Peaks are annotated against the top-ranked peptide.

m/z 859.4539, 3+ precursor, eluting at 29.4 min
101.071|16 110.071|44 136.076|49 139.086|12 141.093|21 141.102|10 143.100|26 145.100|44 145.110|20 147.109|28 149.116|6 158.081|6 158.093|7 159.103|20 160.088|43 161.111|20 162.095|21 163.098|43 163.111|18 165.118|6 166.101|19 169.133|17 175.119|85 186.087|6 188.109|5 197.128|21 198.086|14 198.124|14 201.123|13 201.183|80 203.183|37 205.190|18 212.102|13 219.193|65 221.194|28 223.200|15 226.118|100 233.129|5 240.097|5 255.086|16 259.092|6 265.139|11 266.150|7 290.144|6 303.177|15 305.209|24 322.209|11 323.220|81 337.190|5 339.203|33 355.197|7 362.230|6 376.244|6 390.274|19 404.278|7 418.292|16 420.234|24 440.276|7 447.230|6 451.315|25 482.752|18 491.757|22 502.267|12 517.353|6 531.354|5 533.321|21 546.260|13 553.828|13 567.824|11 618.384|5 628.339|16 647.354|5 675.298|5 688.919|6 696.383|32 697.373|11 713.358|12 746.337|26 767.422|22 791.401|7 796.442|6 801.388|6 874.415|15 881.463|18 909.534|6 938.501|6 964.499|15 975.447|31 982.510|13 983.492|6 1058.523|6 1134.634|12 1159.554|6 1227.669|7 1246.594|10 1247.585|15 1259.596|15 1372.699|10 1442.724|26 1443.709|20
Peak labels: y1 +R at 175.119, y2 +D at 290.144, y4 +QQ at 546.260, y5 +E at 675.298, y6 +A at 746.337, y7 +Q at 874.415, y8 +T at 975.447, y10 +AI at 1159.554, y11 +S at 1246.594, y13 +PV at 1442.724, b7 at 1134.634, y1-NH3 at 158.093, y13-NH3^2 at 713.358, immonium Q at 101.071, immonium Y at 136.076, tag ion at 305.209
Interpretation: [iTRAQ8plex]-PQLYQTVPVSAITQAEQQDR
Est. probability: 99%
PTMs: an iTRAQ 8-plex tag on the N-terminus; Elemental formula: C105[13C]7H182N31[15N]O37; Explained intensity: 18%; Bond coverage: 10 of 19; Protein: Phycobiliprotein ApcE (apcE, B0JW16); Protein positions: 14-33; Protein's organism: Microcystis aeruginosa; Observed mass: 2575.340 Da; Order not shown by the fragments: P1-V7, P8-V9, A11-I12

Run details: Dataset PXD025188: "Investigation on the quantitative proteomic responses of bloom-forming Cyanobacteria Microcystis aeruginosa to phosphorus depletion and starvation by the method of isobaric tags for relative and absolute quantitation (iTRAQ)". Sample species: Microcystis aeruginosa. The sample: strain: FACHB-905; material: cells; medium: BG-11 with varied phosphorus; time: 7 days; mixed conditions: phosphorus 5.4 mg/L (2 replicates), 0.054 mg/L (3 replicates), 0 mg/L (3 replicates); fraction: SCX fraction 10. The digesting enzyme was trypsin. Fragment spectra were generated by HCD and measured on Q Exactive HF.